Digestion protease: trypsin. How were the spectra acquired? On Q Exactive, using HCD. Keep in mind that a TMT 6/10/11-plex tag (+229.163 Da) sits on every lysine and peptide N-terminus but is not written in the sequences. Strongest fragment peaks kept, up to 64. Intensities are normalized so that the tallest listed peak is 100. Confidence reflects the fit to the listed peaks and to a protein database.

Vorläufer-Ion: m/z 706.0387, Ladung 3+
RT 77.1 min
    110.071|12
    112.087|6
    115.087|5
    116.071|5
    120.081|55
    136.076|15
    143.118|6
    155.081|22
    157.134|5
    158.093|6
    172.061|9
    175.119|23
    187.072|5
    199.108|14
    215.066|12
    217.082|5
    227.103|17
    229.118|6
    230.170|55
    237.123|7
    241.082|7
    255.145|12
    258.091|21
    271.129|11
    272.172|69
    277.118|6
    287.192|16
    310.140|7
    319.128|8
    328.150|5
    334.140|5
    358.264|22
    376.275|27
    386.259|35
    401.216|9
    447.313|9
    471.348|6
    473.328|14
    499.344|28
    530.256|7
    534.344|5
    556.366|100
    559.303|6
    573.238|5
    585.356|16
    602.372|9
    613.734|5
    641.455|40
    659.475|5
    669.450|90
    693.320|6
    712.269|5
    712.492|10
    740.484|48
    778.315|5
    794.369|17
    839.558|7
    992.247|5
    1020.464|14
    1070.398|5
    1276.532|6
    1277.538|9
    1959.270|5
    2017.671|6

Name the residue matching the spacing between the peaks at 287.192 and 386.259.
For a gap of 99.067, the match is valine (V), with residue mass 99.068.

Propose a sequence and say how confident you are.
GVLGLAVPGCPETYEEPR (secure)

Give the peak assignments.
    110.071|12 [none]
    112.087|6 [immonium R-NH3]
    115.087|5 [none]
    116.071|5 [none]
    120.081|55 [none]
    136.076|15 [immonium Y]
    143.118|6 [none]
    155.081|22 [int PG]
    157.134|5 [none]
    158.093|6 [y1-NH3+]
    172.061|9 [none]
    175.119|23 [y1+]
    187.072|5 [none]
    199.108|14 [int PE-CO]
    215.066|12 [none]
    217.082|5 [none]
    227.103|17 [int PE]
    229.118|6 [none]
    230.170|55 [intact tag]
    237.123|7 [none]
    241.082|7 [none]
    255.145|12 [y2-NH3+]
    258.091|21 [int PGC]
    271.129|11 [none]
    272.172|69 [y2+]
    277.118|6 [none]
    287.192|16 [b1+]
    310.140|7 [int PET-H2O]
    319.128|8 [none]
    328.150|5 [int PET]
    334.140|5 [none]
    358.264|22 [a2+]
    376.275|27 [none]
    386.259|35 [b2+]
    401.216|9 [y3+]
    447.313|9 [none]
    471.348|6 [a3+]
    473.328|14 [none]
    499.344|28 [b3+]
    530.256|7 [y4+]
    534.344|5 [none]
    556.366|100 [b4+]
    559.303|6 [none]
    573.238|5 [none]
    585.356|16 [none]
    602.372|9 [none]
    613.734|5 [none]
    641.455|40 [a5+]
    659.475|5 [none]
    669.450|90 [b5+]
    693.320|6 [y5+]
    712.269|5 [none]
    712.492|10 [a6+]
    740.484|48 [b6+]
    778.315|5 [none]
    794.369|17 [y6+]
    839.558|7 [b7+]
    992.247|5 [none]
    1020.464|14 [y8+]
    1070.398|5 [none]
    1276.532|6 [none]
    1277.538|9 [y11+]
    1959.270|5 [none]
    2017.671|6 [none]

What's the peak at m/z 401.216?
The m/z 401.216 peak is y3+, meaning the last 3 residues (EPR), charge 1+.